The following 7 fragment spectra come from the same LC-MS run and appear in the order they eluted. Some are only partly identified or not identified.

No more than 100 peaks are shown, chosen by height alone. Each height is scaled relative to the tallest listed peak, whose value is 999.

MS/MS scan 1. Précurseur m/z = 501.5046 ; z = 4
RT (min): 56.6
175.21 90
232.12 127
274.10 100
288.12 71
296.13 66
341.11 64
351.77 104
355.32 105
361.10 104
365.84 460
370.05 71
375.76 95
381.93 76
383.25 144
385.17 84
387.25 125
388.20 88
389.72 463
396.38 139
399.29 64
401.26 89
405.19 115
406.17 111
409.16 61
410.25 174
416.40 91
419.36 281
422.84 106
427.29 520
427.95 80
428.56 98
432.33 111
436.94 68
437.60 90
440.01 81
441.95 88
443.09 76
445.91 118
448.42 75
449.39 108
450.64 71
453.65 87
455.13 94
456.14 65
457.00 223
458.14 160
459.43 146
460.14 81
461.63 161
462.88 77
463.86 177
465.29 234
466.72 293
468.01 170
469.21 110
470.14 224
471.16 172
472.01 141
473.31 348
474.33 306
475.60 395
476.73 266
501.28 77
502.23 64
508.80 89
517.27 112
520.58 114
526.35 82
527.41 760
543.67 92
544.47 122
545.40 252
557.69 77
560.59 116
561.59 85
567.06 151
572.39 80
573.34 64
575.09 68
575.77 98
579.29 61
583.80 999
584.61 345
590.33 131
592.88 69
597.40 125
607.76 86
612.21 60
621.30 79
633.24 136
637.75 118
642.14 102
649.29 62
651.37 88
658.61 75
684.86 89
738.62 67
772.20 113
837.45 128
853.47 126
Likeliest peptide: TREYTSVITVPN[+0.9840]GGHWGK - favoured
Peak assignments: 427.29: y8++, 527.41: y10++, 583.80: y11++, 475.60: b8++, 526.35: b9++, 575.77: b10++, 389.72: y11+++ or y3+, 633.24: y12++ or b5-H2O+

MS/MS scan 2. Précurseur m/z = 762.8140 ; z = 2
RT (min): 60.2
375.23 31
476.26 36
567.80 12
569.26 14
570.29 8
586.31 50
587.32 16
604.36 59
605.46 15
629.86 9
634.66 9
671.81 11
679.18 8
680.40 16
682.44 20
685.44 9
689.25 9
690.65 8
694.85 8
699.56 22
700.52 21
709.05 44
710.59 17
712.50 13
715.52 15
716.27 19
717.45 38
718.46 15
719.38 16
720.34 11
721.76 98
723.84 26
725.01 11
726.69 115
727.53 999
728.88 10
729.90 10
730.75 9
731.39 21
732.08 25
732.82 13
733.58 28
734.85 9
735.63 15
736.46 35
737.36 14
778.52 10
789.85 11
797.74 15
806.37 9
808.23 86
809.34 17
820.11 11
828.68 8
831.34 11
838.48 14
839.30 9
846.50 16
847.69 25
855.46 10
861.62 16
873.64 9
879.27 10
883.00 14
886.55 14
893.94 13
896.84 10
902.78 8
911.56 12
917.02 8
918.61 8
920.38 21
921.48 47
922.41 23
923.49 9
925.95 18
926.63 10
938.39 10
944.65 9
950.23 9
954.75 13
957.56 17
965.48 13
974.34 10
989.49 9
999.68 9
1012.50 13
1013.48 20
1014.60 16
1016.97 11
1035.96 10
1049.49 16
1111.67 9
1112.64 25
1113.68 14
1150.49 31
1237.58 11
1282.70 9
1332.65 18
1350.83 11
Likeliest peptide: C[+39.9949]SC[+57.0215]C[+57.0215]QEIQTSIR - favoured
Peak assignments: 375.23: y3+, 476.26: y4+, 604.36: y5+, 717.45: y6+, 808.23: b6+, 921.48: b7+, 1150.49: b9+, 586.31: y5-H2O+, 699.56: y6-H2O+, 605.46: y5+ isotope, 718.46: y6+ isotope, 809.34: b6+ isotope, 922.41: b7+ isotope

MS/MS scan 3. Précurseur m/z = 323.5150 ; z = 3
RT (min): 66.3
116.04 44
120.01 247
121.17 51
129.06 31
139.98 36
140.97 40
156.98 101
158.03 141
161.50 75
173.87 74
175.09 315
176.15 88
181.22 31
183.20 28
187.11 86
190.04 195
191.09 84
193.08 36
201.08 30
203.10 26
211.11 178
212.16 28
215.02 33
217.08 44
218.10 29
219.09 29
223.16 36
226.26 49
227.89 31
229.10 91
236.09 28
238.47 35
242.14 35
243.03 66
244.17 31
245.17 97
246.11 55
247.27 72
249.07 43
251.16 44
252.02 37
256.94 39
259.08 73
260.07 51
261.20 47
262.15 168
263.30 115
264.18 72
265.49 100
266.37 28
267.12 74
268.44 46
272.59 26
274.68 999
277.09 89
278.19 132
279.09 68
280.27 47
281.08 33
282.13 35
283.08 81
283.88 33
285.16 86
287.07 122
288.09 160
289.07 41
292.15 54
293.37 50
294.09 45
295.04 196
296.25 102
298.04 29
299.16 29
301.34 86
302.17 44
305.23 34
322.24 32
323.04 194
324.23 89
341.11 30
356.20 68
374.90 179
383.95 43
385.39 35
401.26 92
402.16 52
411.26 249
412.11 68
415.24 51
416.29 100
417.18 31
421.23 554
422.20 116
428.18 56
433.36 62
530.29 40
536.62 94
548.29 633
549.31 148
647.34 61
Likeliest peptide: HALVQWSK - probable
Backbone bonds with an ion: 3 of 7
Organism: Gallus gallus
Cleavage: one end was not made by the enzyme
Peak assignments: 548.29: y4+, 274.68: y4++, 647.34: y5+, 416.29: y7++, 421.23: b4+, 422.20: b4+ isotope

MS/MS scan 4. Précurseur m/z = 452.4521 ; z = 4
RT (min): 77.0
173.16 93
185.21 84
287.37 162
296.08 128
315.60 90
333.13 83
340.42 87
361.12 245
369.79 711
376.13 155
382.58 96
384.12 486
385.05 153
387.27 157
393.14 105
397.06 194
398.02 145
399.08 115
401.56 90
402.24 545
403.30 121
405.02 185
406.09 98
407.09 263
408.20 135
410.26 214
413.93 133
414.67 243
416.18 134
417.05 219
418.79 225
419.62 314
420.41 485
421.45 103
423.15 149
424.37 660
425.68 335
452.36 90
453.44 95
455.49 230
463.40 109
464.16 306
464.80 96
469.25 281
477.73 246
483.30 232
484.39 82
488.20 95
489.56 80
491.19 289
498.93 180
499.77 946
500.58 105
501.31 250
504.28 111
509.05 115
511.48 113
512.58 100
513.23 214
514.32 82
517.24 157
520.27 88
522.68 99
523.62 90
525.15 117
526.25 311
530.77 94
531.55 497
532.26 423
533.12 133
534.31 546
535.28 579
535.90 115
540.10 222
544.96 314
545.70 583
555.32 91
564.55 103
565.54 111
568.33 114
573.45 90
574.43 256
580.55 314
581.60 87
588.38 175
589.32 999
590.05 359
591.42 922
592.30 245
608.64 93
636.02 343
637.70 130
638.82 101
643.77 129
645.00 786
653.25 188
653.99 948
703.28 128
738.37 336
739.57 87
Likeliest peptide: no peptide assigned

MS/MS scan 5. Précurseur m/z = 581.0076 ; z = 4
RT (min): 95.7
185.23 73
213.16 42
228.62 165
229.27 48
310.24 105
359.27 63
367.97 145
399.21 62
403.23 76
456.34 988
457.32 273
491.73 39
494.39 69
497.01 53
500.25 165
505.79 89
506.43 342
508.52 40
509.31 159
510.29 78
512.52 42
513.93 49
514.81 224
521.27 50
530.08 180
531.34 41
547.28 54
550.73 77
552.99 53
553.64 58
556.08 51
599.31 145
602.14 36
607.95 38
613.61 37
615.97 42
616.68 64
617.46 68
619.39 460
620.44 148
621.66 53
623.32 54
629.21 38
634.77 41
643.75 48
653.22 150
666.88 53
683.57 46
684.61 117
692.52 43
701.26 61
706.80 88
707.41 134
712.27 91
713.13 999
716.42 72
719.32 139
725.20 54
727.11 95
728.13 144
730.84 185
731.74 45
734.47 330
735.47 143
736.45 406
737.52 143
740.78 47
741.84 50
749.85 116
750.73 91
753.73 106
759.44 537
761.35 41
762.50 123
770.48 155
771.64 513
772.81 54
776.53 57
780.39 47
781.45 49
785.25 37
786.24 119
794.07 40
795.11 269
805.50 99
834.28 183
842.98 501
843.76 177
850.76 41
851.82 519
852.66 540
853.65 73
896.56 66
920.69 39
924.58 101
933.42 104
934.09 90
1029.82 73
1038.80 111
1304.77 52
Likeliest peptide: not identified

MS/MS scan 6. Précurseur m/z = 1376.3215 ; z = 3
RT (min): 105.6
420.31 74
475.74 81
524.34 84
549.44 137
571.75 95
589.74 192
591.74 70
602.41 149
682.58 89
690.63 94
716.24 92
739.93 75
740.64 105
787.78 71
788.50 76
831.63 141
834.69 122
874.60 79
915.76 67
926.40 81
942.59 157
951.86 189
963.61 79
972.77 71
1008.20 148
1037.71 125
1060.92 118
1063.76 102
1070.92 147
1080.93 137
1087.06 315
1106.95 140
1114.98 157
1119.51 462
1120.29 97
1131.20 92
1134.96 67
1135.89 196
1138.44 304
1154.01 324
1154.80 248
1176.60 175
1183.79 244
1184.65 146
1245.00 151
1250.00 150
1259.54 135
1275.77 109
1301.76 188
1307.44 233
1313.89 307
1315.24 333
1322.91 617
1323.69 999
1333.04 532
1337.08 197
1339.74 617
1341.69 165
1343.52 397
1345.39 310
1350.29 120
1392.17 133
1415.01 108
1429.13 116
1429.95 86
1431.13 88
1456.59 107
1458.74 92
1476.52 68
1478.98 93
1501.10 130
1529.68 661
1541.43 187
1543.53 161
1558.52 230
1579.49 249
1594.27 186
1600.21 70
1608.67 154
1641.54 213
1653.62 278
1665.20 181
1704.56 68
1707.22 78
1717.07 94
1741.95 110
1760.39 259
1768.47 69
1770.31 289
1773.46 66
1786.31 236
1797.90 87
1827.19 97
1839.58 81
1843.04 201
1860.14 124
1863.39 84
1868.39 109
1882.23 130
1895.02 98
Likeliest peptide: TFSESSVWSQDSSVHSVKDGAAEQPPAENPLAAVPEESR as its M+1 isotope - outside chance; else ETEGHSMMDTLAVALRVAEEAVEEAISKAETYSDSLDK as its M+1 isotope - outside chance
Peak assignments (best match): 716.24: y6+, 591.74: y11++, 740.64: y14++, 1138.44: y22++, 1558.52: y30++, 1341.69: b12+, 1275.77: b24++, 915.76: b26+++, 1529.68: b29++, 1868.39: b36++, 1315.24: b25-H2O++, 1323.69: b12-H2O+ or b25++

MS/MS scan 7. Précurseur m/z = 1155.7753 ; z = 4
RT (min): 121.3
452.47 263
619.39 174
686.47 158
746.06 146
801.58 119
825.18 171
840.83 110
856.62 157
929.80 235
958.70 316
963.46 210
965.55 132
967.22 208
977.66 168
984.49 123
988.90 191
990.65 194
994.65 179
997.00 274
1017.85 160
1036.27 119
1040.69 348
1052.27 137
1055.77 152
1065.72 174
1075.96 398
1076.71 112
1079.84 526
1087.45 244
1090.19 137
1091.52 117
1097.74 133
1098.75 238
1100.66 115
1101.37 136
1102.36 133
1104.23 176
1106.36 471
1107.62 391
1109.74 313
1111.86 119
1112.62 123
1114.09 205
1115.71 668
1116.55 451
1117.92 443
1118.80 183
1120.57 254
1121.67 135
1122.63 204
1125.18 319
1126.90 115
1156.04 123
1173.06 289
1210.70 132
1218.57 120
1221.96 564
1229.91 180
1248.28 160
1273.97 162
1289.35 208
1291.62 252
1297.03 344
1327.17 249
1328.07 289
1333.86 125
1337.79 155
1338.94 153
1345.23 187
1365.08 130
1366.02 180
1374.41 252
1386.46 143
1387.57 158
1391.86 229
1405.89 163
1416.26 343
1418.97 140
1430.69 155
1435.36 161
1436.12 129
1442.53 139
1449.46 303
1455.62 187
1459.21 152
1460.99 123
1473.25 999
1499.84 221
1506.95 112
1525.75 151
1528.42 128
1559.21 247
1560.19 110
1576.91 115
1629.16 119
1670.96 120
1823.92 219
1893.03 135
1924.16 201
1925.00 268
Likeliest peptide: no confident match

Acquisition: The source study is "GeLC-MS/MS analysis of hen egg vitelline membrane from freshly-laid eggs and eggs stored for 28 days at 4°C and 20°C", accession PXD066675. Sample origin: Gallus gallus. Conditions of this sample: strain: Lohmann Tradition laying hens; material: egg vitelline membrane; time: 28 days storage; treatment: storage at 4 °C. Proteolysis was carried out with trypsin. Instrument of acquisition: LTQ Orbitrap Velos. Fragment m/z values are accurate only to about 0.5.